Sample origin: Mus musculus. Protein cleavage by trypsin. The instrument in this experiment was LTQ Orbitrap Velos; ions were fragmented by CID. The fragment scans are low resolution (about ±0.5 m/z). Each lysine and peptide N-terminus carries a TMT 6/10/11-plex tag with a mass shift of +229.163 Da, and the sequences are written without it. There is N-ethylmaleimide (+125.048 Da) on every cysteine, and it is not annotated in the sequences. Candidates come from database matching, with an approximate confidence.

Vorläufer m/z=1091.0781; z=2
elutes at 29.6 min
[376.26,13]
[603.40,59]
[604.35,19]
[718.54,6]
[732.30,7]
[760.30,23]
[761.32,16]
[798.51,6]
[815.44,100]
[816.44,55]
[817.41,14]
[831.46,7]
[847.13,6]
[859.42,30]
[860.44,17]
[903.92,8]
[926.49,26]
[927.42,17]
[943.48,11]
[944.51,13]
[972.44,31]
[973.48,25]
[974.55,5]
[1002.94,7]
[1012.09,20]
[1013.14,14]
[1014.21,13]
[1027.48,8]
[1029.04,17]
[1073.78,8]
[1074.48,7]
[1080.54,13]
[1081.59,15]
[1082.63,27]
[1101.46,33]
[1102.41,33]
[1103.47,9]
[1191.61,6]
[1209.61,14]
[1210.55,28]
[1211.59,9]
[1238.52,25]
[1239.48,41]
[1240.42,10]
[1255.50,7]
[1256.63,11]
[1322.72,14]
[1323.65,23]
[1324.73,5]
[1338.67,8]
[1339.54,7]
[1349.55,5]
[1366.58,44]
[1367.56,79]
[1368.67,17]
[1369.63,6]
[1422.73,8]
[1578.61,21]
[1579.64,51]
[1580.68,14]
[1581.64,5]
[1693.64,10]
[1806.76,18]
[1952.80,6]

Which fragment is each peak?
y1 (376.26) | y3 (603.40) | y4 (718.54) | y5 (815.44) | y6 (943.48) | y7 (1080.54) | y8 (1209.61) | y9 (1322.72) | b4 (760.30) | b5 (859.42) | b6 (972.44) | b7 (1101.46) | b8 (1238.52) | b9 (1366.58) | b11 (1578.61) | y5-NH3 (798.51) | y6-NH3 (926.49) | y8-H2O (1191.61) | b9-NH3 (1349.55) | a4 (732.30) | a5 (831.46) | a6 (944.51) | a8 (1210.55) | a9 (1338.67) | y3 13C (604.35) | y5 13C (816.44) | b5 13C (860.44) | y6-NH3 13C (927.42)

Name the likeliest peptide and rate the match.
SCSQVLEHQPDNIK
Probability: 0.99

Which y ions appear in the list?
y1, y3, y4, y5, y6, y7, y8 and y9.